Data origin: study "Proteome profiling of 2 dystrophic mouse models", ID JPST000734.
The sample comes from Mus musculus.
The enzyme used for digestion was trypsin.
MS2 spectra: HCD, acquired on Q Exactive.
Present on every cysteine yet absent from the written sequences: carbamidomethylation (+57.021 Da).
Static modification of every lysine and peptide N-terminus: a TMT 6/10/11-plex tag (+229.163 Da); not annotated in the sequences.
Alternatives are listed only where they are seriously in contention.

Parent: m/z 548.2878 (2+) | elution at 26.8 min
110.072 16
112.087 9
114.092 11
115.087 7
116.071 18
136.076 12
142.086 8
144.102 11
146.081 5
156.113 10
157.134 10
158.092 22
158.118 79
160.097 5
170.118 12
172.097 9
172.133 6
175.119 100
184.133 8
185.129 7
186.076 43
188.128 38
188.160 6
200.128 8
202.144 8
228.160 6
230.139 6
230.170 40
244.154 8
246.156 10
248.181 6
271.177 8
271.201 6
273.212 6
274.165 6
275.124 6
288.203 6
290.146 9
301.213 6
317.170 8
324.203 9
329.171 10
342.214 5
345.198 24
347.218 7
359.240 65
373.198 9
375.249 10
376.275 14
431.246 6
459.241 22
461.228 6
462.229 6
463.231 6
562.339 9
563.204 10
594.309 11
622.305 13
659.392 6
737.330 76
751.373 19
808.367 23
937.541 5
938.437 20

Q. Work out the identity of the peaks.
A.
112.087  Imm-R-NH3
136.076  Imm-Y
157.134  internal-AL-CO
158.092  y1-NH3
175.119  y1
185.129  internal-AL
230.170  cleaved tag
271.177  y2-NH3
288.203  y2
342.214  y3-NH3
345.198  b1
359.240  y3
431.246  a2
459.241  b2
594.309  a3
622.305  b3
737.330  b4
751.373  y6
808.367  b5

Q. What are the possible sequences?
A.
- DNYDALR | 99%

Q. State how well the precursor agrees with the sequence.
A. Calc. m/z 548.2852, error +4.7 ppm.

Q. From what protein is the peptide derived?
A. Inactive ubiquitin thioesterase OTULINL (Otulinl, Q3TVP5), residues 133 to 139.

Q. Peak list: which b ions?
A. b1, b2, b3, b4 and b5.

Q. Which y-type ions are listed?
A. y1, y2, y3 and y6.